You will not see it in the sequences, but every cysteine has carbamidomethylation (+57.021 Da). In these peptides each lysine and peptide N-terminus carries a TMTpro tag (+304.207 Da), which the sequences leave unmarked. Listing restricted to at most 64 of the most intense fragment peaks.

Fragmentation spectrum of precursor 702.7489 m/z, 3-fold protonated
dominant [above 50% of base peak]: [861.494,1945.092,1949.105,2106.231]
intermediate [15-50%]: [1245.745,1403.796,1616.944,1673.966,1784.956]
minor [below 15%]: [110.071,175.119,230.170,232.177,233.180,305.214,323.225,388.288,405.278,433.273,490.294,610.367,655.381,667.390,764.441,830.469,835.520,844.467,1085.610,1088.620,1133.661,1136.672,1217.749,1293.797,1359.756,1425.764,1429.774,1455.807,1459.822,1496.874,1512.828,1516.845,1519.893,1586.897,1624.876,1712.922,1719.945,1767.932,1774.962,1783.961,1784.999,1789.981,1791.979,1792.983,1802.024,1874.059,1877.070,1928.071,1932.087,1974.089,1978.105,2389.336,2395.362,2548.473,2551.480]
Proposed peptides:
* QGPPQ[Deamidated]KPPGPAGPIR	98%
Matched intensity: 44% | Backbone bonds with an ion: 9 of 14 | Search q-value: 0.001 | Protein: Synapsin-1 (Syn1, P09951) | Position in protein: 586-600 | Taxon: Rattus norvegicus | Stretches of unproven order: P4-Q5, P10-I14
Fragment assignments: y1+ 175.119; cleaved tag 305.214; a1+ 405.278; b1+ 433.273; b2+ 490.294; y6+ 610.367; y7+ 667.390; y8+ 764.441; y9-NH3+ 844.467; y9+ 861.494; a6+ 1217.749; b6+ 1245.745; y10+ 1293.797; b9+ 1496.874; y12+ 1519.893; y13+ 1616.944; y14+ 1673.966; b13-NH3+ 1802.024; prec+ 2106.231

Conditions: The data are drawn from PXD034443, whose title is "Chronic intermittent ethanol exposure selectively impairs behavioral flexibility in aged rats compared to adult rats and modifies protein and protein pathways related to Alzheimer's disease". The sample is from Rattus norvegicus. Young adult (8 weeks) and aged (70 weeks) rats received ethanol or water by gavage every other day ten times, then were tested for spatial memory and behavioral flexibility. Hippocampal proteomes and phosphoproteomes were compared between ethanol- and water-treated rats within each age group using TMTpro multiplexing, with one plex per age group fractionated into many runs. Sample details: material: hippocampus; time: aged (70 weeks old at start); tmt mix: ethanol gavage and water gavage rats; fraction: 17. The protein sample was treated with trypsin for digestion. Instrument for these spectra: Q Exactive HF.